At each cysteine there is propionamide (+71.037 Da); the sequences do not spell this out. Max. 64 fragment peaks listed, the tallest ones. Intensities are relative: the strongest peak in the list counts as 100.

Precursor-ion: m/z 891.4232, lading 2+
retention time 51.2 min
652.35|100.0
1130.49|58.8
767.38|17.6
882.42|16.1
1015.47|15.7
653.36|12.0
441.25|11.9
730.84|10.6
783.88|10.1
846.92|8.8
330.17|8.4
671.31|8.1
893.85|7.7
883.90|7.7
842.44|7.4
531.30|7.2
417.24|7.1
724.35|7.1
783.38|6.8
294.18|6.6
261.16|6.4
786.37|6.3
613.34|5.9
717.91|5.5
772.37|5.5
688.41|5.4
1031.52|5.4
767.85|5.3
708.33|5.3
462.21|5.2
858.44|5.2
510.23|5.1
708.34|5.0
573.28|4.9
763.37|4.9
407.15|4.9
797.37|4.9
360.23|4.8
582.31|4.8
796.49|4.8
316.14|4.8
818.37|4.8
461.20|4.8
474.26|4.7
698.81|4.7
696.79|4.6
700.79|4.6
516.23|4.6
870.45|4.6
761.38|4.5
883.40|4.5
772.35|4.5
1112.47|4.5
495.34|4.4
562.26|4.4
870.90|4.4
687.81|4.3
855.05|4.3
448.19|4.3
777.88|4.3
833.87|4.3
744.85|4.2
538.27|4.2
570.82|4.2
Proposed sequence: SELVADREDDPNFFK
Conf.: high, 99%
Other contenders: nothing close
Molecular formula: C78H116N20O28 | Precursor error: +2.8 ppm | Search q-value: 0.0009 | Species: Homo sapiens | Peptide ends: one end was not made by the enzyme
Explained peaks: 294.18: y2, 441.25: y3, 652.35: y5, 767.38: y6, 783.38: y13++, 330.17: b3, 1015.47: b9, 1130.49: b10, 671.31: b12++, 744.85: b13++, 818.37: b14++, 538.27: y4-NH3, 883.40: b8-NH3, 1112.47: b10-H2O, 882.42: p-H2O++, 783.88: y13++ isotope

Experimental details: Biological source: Homo sapiens. Recorded for this sample: material: cerebral cortex; clinical group: chronic traumatic encephalopathy; extract: sarkosyl-insoluble fraction. The protease used was trypsin. Data were collected on timsTOF Pro.